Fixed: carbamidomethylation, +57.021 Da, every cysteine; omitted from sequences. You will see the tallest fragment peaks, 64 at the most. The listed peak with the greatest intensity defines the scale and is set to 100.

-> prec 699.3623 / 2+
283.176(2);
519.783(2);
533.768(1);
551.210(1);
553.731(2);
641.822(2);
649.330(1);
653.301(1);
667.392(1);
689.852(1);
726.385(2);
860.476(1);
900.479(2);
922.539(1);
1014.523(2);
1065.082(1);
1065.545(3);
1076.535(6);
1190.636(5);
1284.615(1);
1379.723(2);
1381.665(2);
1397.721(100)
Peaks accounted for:
m/z 860.476: y7
m/z 1076.535: y9
m/z 1065.545: b10
m/z 1397.721: p
Candidate: HAISETAQQVWK
Est. probability: 90%
Mods: none; Molecular formula: C62H96N18O19; Calculated mass: 1396.7099 Da; Explained intensity: 77%; Bonds covered: 3 of 11; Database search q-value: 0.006; Stretches of unproven order: H1-I3, S4-E5, T6-V10, W11-K12

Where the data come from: Organism(s): Phytophthora nicotianae. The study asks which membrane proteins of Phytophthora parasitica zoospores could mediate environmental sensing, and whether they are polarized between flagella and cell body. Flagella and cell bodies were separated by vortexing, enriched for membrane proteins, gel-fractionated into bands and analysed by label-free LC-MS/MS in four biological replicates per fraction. Sample details: material: zoospore flagella membrane fraction; time: zoospore stage; medium: V8 liquid medium, then 2% water agar for 7 days, zoospores released in water; extract: membrane-enriched (Mem-PER), SDS-PAGE gel band in-gel tryptic digest. Protein cleavage by trypsin. Run on timsTOF Pro.